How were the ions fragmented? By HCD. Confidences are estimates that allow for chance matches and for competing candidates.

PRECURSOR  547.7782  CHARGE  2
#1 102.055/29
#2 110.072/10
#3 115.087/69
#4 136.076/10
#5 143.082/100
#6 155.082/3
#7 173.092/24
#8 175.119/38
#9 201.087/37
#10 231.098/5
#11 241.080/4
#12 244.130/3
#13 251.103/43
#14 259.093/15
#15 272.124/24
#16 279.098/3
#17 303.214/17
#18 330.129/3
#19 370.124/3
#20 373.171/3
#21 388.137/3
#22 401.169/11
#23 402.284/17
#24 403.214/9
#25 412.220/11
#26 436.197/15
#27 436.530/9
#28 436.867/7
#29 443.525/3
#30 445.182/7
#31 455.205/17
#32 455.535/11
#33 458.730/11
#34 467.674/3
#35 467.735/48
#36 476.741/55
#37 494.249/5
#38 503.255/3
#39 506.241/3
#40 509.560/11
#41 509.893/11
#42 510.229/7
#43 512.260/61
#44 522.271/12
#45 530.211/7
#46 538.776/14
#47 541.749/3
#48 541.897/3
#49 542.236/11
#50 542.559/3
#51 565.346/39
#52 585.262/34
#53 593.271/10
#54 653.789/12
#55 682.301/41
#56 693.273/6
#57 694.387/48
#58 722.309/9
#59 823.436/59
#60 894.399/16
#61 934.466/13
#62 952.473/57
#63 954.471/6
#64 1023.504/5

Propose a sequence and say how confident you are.
AAQ[Deamidated]EEYVKR
Match confidence: 99%

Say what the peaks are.
y1 = 175.119; y2 = 303.214; y3 = 402.284; y4 = 565.346; y5 = 694.387; y6 = 823.436; y6++ = 412.220; y7 = 952.473; y7++ = 476.741; y8 = 1023.504; y8++ = 512.260; b2 = 143.082; b3 = 272.124; b4 = 401.169; b5 = 530.211; b6 = 693.273; y6-H2O++ = 403.214; y7-H2O = 934.466; y7-H2O++ = 467.735; y8-H2O++ = 503.255; a2 = 115.087; a3 = 244.130; a4 = 373.171; precursor-H2O++ = 538.776; internal AQ[Deamidated]-CO = 173.092; internal AQ[Deamidated] = 201.087; internal Q[Deamidated]E-CO = 231.098; internal Q[Deamidated]E-H2O = 241.080; internal Q[Deamidated]E = 259.093; internal AQ[Deamidated]E = 330.129; internal Q[Deamidated]EE-H2O = 370.124; internal Q[Deamidated]EE = 388.137; immonium E = 102.055; immonium Y = 136.076

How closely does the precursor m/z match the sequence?
Compared with the calculated m/z (547.7775), the error amounts to +1.3 ppm.

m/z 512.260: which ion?
Peak at m/z 512.260, assigned y8++: the last 8 residues (AQEEYVKR), charge 2+.

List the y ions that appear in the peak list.
y1, y2, y3, y4, y5, y6, y7 and y8.

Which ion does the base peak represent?
Identity of m/z 143.082: b2 - the first 2 residues (AA), charge 1+.